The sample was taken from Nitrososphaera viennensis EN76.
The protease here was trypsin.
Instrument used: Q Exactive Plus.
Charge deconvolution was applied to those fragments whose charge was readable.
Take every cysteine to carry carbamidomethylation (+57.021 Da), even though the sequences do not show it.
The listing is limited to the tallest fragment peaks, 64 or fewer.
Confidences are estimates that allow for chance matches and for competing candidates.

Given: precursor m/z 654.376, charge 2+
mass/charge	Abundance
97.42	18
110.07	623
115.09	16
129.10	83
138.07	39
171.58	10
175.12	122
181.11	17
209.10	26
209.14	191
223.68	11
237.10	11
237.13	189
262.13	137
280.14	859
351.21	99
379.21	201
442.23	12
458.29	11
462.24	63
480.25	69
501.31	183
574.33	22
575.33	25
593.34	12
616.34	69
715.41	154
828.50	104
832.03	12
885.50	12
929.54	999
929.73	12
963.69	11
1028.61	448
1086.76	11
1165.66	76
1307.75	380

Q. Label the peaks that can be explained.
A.
929.54 → y_8
280.14 → b_3
110.07 → imm(H)
1028.61 → y_9
379.21 → b_4
209.14 → int(HV-CO)
237.13 → int(HV)
501.31 → y_4
715.41 → y_6
262.13 → b_3-H2O
175.12 → y_1
828.50 → y_7
351.21 → a_4
1165.66 → y_10
480.25 → b_5
616.34 → y_5
462.24 → b_5-H2O
209.10 → int(AH)
575.33 → b_6-H2O
574.33 → y_10-H2O++
181.11 → int(AH-CO)
115.09 → a_2
593.34 → b_6
442.23 → int(IVDN)

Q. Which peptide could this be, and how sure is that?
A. AAHVTIVDNLVR, probability 99%

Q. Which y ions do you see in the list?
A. y1, y4, y5, y6, y7, y8, y9 and y10.